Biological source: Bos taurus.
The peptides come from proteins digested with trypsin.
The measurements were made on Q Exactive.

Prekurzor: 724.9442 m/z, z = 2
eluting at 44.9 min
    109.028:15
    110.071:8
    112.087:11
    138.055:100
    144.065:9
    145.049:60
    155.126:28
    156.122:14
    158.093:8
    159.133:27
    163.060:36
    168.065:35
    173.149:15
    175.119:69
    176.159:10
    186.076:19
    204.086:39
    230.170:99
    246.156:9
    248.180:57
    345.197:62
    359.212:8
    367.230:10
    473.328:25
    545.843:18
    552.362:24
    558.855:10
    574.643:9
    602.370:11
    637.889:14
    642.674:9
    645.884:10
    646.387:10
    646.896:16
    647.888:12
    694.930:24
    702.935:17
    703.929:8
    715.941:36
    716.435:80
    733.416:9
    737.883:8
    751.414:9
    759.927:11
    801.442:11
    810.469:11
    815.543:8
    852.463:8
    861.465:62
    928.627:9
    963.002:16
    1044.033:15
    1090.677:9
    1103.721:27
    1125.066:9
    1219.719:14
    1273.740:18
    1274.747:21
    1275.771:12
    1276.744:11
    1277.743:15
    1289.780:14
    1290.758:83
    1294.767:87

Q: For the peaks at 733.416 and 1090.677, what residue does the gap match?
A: The gap amounts to 357.261; the matching residue is lysine (K) with a TMT 6/10/11-plex tag at residue mass 357.258.

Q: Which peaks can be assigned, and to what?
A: 175.119 y1+ +R | 246.156 y2+ +A | 733.416 y7+ | 1090.677 y8+ +K[+229.1629] | 545.843 y8++ | 359.212 b1+ +[+229.1629]-E | 815.543 b3+ +K[+229.1629]V | 928.627 b4+ +L | 558.855 b6++ +TS | 602.370 b7++ +S | 637.889 b8++ +A | 158.093 y1-NH3+ | 715.941 parent-H2O++ | 716.435 parent-NH3++ | 112.087 imm(R-NH3) | 230.170 tag ion

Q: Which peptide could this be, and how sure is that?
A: [+229.1629]-EK[+229.1629]VLTSSAR, 0.99